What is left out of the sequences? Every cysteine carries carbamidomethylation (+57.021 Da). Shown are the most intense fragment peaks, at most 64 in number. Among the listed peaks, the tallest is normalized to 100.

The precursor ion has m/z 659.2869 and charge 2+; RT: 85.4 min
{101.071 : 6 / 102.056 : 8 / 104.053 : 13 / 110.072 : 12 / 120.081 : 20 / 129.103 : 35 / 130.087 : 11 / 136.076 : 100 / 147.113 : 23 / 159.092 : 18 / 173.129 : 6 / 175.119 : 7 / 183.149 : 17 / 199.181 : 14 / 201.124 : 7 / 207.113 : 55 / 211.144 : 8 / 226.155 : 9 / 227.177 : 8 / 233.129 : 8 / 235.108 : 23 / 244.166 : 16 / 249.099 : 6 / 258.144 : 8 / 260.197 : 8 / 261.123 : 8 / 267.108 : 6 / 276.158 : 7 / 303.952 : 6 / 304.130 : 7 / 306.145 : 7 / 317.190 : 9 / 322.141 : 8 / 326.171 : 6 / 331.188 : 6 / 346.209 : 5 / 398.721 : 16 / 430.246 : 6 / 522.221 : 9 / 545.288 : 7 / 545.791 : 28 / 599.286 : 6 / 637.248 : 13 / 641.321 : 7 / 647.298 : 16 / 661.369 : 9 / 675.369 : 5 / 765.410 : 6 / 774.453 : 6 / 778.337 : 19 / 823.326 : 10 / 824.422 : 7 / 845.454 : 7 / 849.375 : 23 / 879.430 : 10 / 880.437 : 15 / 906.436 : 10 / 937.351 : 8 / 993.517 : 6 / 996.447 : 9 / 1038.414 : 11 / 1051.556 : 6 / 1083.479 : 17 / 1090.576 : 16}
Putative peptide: AYSFAMGCWPK
Conf.: 0.90
Could also be: n/a
PTMs: only the fixed ones
Formula: C61H84N14O15S2
Mass error: -6.8 ppm
Explained intensity: 52%
Cleavages seen: 8 of 10
Protein: ERI1 exoribonuclease 3 (Eri3, Q8C460)
Residues: 278-288
Taxon: Mus musculus
Neutral mass: 1316.559 Da
Fragment annotation:
imm(Y)	136.076
a2	207.113
y1-18	129.103
y7	849.375
b2	235.108
y1	147.113
imm(F)	120.081
y6	778.337
imm(W)	159.092
y9	1083.479
y2	244.166
y5	647.298
imm(M)	104.053
y1-17	130.087
y2-18	226.155
y8	996.447
b3	322.141
b3-18	304.130
int SFA	306.145
y3	430.246

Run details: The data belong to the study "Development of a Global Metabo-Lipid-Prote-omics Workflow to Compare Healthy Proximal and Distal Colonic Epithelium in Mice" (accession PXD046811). The sample derives from Mus musculus. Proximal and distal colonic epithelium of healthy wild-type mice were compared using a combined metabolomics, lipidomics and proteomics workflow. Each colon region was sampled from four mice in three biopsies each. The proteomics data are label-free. Conditions of this sample: genotype: wild type; health: healthy. Proteolysis was carried out with trypsin. Recorded with HCD fragmentation (instrument: Q Exactive HF-X).